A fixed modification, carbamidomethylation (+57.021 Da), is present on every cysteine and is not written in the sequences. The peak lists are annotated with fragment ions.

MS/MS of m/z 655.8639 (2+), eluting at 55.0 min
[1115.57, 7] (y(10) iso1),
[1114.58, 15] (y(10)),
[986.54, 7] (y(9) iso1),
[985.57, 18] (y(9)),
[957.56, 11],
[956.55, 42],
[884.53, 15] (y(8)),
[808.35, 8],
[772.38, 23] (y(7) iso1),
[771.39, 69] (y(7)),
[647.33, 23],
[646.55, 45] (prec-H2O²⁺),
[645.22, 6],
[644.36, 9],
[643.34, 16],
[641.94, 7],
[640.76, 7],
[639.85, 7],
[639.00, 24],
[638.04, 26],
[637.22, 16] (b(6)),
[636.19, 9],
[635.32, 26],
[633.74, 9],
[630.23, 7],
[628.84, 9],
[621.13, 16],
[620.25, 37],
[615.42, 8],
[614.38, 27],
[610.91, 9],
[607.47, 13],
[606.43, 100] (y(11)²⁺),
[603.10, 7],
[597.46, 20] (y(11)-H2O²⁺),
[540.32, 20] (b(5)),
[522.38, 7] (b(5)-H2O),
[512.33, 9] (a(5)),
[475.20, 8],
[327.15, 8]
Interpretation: VPETLPEEVLGK - 99%
Theoretical neutral mass: 1309.7129 Da
Intensity explained: 50%
Cleavages seen: 6 of 11
Order taken from the database: E7-K12

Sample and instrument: The protein sample was treated with trypsin for digestion. Which fragmentation method? CID. Fragments were measured at unit resolution, so match them within 0.5 m/z.